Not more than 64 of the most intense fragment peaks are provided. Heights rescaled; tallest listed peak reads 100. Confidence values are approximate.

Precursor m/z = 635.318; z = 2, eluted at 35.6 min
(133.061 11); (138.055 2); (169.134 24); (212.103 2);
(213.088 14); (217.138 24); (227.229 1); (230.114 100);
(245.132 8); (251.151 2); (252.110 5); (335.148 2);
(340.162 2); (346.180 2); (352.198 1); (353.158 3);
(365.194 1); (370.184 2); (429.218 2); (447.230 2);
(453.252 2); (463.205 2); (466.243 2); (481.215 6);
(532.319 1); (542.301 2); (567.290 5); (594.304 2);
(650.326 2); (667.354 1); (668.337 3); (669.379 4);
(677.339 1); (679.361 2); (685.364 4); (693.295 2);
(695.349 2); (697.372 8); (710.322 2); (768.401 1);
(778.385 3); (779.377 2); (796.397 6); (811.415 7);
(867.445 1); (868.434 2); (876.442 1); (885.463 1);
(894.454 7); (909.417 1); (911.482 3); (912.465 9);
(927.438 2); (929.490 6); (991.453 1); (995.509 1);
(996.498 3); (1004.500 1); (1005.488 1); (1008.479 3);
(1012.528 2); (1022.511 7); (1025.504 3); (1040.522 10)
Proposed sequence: LMTTLHNTQPN
Estimated confidence: very high, 99%
Modified residues: none | Formula: C53H88N16O18S | Monoisotopic mass: 1268.6183 Da | Share of listed intensity explained: 73% | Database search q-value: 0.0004 | Neutral mass: 1268.621 Da
Explained peaks: 230.114: y2, 217.138: a2, 213.088: y2-NH3, 133.061: y1, 1040.522: b9, 912.465: b8, 697.372: b6, 245.132: b2, 894.454: b8-H2O, 811.415: b7, 1022.511: b9-H2O, 481.215: int. HNTQ, 252.110: int. HN, 669.379: a6, 1025.504: y9, 1008.479: y9-NH3, 353.158: int. HNT, 429.218: b4-H2O, 1012.528: a9, 710.322: y6, 466.243: int. TLHN, 251.151: int. LH, 542.301: b5-H2O, 340.162: y3-H2O, 212.103: y2-H2O, 693.295: y6-NH3, 679.361: b6-H2O, 346.180: b3, 335.148: int. HNT-H2O, 447.230: b4, 365.194: int. LHN, 352.198: int. TLH

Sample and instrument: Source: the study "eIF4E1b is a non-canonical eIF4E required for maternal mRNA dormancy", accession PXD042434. Species of origin: Danio rerio. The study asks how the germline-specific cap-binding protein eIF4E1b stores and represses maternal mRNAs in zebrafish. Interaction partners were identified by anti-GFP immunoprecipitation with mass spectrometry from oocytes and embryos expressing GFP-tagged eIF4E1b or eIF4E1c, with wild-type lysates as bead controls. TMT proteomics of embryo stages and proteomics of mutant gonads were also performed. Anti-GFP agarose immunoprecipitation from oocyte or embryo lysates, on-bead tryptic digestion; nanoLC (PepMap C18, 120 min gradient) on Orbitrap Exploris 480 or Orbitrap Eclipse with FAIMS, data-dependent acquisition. enzyme=trypsin. Fragmented by HCD.